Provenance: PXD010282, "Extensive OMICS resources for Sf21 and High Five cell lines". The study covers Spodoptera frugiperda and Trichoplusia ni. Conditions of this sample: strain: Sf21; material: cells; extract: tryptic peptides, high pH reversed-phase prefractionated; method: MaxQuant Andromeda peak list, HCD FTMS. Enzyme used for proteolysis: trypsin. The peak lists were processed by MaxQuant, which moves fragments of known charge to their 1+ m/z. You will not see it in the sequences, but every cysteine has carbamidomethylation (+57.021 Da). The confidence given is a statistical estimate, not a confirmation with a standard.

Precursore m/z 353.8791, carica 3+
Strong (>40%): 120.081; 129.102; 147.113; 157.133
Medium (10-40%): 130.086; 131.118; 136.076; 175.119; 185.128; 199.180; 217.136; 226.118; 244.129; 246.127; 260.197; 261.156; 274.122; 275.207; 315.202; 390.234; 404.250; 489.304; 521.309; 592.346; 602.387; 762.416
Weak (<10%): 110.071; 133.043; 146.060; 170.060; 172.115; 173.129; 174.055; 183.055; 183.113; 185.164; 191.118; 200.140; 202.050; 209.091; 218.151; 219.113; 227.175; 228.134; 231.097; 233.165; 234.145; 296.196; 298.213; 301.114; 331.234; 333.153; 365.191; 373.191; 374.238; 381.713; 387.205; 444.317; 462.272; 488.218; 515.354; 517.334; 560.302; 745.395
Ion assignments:
129.102 → y1-H2O
130.086 → y1-NH3
133.043 → immonium C(cam)
147.113 → y1
157.133 → a2
185.128 → b2
275.207 → y2
298.213 → b3
373.191 → CLV internal
381.713 → y6++
387.205 → LIC internal
390.234 → y3
488.218 → CLVD internal
489.304 → y4
602.387 → y5
745.395 → y6-NH3
762.416 → y6
Top hit: ALICLVDKK (near certain)
Modified residues: only the fixed ones
Monoisotopic mass: 1058.6158 Da
Mass error: -0.3 ppm
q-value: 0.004
Precursor neutral mass: 1058.615 Da
Order not shown by the fragments: A1-L2